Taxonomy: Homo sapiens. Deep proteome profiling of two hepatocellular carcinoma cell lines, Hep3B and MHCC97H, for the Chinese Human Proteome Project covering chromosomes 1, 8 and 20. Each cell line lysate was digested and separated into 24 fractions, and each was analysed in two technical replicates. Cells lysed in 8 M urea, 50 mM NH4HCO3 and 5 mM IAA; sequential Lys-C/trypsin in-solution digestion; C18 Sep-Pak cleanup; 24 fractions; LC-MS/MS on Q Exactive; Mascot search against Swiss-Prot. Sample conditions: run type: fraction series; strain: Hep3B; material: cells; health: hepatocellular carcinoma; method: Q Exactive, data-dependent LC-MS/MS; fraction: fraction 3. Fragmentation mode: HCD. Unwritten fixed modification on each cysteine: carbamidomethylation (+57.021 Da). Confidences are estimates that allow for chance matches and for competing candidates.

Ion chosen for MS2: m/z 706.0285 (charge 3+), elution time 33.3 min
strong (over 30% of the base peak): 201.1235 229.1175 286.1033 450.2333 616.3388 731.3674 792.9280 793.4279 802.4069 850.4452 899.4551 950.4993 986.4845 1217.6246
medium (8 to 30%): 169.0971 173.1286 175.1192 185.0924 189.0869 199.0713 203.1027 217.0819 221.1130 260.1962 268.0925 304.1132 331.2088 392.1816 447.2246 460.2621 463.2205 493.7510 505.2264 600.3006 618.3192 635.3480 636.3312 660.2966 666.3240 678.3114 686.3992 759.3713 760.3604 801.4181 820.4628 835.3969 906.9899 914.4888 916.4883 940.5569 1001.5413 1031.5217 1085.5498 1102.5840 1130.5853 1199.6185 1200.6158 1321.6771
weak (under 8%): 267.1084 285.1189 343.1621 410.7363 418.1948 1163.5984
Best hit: DTSLDFRPVVSPAN[Deamidated]GVEGVR - very strong
Calculated mass: 2115.0596 Da
Bonds covered: 13 of 19
Protein match: RING finger protein 214 (RNF214, Q8ND24)
Location: 166-185
Organism: Homo sapiens
Precursor neutral mass: 2115.064 Da
Interpreted peaks: 731.3674 is y7; 899.4551 is y9; 616.3388 is y6; 450.2333 is y9(2+); 802.4069 is y8; 850.4452 is y16(2+); 950.4993 is y18(2+); 793.4279 is y15(2+) isotope; 201.1235 is internal SL; 792.9280 is y15(2+); 229.1175 is internal LD; 286.1033 is b3-H2O; 1217.6246 is b11; 986.4845 is y10; 189.0869 is a2; 1130.5853 is b10; 217.0819 is b2; 199.0713 is b2-H2O; 835.3969 is b7; 906.9899 is y17(2+); 331.2088 is y3; 1102.5840 is a10; 493.7510 is y10(2+); 169.0971 is internal PA; 600.3006 is b11-H2O(2+); 1031.5217 is b9; 173.1286 is internal SL-CO; 175.1192 is y1; 463.2205 is internal SLDF; 304.1132 is b3; 185.0924 is internal SP; 1200.6158 is b11-H2O isotope; 1199.6185 is b11-H2O; 1085.5498 is y11; 343.1621 is internal AN[Deamidated]GV; 418.1948 is b7(2+)